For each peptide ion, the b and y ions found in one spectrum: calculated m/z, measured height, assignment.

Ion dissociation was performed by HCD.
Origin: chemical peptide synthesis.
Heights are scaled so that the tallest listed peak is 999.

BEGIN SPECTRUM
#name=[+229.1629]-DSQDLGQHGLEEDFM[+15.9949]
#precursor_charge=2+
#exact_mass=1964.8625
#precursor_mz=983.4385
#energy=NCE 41
ProductMz  Abund  Ion
166.053  170  y1
313.122  90  y2
345.197  230  b1
428.149  10  y3
432.229  100  b2
555.773  220  b8^2+
560.288  140  b3
584.283  430  b9^2+
640.825  60  b10^2+
675.315  999  b4
705.347  60  b11^2+
769.868  10  b12^2+
788.399  220  b5
827.381  40  b13^2+
845.420  330  b6
973.479  490  b7
1110.538  30  b8
1167.559  10  b9
END SPECTRUM

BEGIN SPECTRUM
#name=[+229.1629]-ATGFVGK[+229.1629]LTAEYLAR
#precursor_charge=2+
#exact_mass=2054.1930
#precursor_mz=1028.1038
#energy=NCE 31
ProductMz  Abund  Ion
175.119  999  y1
246.156  170  y2
301.207  889  b1
359.240  190  y3
402.255  450  b2
459.276  300  b3
522.303  979  y4
606.345  739  b4
651.346  100  y5
667.416  140  b9^2+
675.901  180  y10^2+
702.934  110  b10^2+
705.413  539  b5
722.383  170  y6
725.435  90  y11^2+
762.435  130  b6
767.456  300  b11^2+
798.969  120  y12^2+
823.431  300  y7
827.480  130  y13^2+
848.987  300  b12^2+
878.004  380  y14^2+
905.529  290  b13^2+
936.515  220  y8
941.048  310  b14^2+
1119.693  220  b7
1232.777  110  b8
1293.773  60  y9
1350.794  300  y10
1449.863  80  y11
1533.904  110  b11
1653.953  50  y13
END SPECTRUM

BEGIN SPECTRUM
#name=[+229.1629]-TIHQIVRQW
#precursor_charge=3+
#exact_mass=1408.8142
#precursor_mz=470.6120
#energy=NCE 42
ProductMz  Abund  Ion
205.097  30  y1
291.184  80  b3^2+
331.218  999  b1
333.156  30  y2
355.213  110  b4^2+
411.755  20  b5^2+
444.302  969  b2
489.257  90  y3
581.361  290  b3
588.325  240  y4
701.409  240  y5
709.419  30  b4
829.468  160  y6
966.527  20  y7
END SPECTRUM

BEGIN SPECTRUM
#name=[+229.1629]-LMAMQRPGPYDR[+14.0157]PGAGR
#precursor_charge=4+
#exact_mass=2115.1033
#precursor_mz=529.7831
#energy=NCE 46
ProductMz  Abund  Ion
175.119  330  y1
229.130  190  y5^2+
232.140  60  y2
303.178  100  y3
314.188  549  y6^2+
343.254  559  b1
360.199  410  y4
371.701  40  y7^2+
457.252  999  y5
474.295  639  b2
480.770  70  b6^2+
501.759  100  y9^2+
530.270  240  y10^2+
545.332  809  b3
557.807  230  b8^2+
578.797  500  y11^2+
676.372  240  b4
745.378  130  b11^2+
804.431  100  b5
END SPECTRUM